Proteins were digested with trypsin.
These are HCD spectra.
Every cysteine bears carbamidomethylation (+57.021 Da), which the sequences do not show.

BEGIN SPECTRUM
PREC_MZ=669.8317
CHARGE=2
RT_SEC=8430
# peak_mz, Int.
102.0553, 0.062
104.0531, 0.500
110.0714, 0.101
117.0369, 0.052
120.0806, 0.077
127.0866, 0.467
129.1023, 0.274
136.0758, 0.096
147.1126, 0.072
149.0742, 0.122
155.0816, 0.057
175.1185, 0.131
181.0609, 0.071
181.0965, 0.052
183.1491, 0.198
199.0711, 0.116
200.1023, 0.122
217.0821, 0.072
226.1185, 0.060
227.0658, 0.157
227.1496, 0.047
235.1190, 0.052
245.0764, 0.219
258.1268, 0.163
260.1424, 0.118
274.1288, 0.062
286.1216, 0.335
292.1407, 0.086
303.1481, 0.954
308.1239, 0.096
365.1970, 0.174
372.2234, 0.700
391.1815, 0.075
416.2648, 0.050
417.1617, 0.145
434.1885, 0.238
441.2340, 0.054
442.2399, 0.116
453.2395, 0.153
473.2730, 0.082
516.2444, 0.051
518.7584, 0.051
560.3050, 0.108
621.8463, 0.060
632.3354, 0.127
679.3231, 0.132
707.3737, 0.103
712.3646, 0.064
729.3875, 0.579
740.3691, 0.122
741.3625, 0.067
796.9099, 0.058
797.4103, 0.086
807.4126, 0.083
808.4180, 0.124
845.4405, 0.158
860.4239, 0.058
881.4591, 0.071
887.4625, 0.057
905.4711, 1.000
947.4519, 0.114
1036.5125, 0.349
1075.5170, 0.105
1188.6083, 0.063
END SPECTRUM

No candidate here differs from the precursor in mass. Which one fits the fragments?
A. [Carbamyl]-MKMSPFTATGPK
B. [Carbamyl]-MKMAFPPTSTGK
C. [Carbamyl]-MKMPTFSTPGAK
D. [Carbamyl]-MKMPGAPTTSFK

Choice C, [Carbamyl]-MKMPTFSTPGAK. Matched fragment ions of the b and y series: 8 for A, 8 for B, 12 for C and 8 for D.

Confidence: 99%
Annotated peaks:
M immonium 104.0531
F immonium 120.0806
PG-CO internal 127.0866
y1-H2O 129.1023
y1 147.1126
PG internal 155.0816
PGA internal 226.1185
KM internal 260.1424
b2-NH3 286.1216
b2 303.1481
y4 372.2234
b3-NH3 417.1617
b3 434.1885
y9(2+) 453.2395
y5 473.2730
y10(2+) 518.7584
y6 560.3050
y7 707.3737
y8 808.4180
y9-H2O 887.4625
y9 905.4711
y10 1036.5125